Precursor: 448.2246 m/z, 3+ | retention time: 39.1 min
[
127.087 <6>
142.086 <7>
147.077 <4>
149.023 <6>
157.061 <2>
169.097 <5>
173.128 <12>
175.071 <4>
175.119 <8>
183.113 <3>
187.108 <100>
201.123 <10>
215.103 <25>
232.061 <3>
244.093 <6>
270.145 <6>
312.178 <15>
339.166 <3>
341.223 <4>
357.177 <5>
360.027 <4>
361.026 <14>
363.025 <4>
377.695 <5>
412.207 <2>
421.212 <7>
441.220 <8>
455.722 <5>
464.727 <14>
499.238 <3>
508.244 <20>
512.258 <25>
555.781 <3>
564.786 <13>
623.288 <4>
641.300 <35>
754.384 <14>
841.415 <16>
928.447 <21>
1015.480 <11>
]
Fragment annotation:
m/z 147.077: SS-28 internal
m/z 157.061: SS-18 internal
m/z 173.128: LS-28 internal
m/z 175.071: SS internal
m/z 175.119: y1
m/z 183.113: LS-18 internal
m/z 187.108: a2
m/z 201.123: LS internal
m/z 215.103: b2
m/z 312.178: y2
m/z 339.166: y9^3
m/z 377.695: y6^2
m/z 412.207: y7-18^2
m/z 421.212: y7^2
m/z 441.220: y3
m/z 455.722: y8-18^2
m/z 464.727: y8^2
m/z 499.238: y9-18^2
m/z 508.244: y9^2
m/z 512.258: y4
m/z 555.781: y10-18^2
m/z 564.786: y10^2
m/z 623.288: y5-18
m/z 641.300: y5
m/z 754.384: y6
m/z 841.415: y7
m/z 928.447: y8
m/z 1015.480: y9
Match: DVLSSSLEAEHR
Posterior probability: 99%
Calculated monoisotopic mass: 1341.6525 Da | Precursor error: -0.4 ppm | Explained intensity: 85% | Bonds covered: 10 of 11 | From protein: Vasculin (GPBP1, Q86WP2) | Observed mass: 1341.652 Da

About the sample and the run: Taxon: Homo sapiens. Fragmentation was carried out by HCD.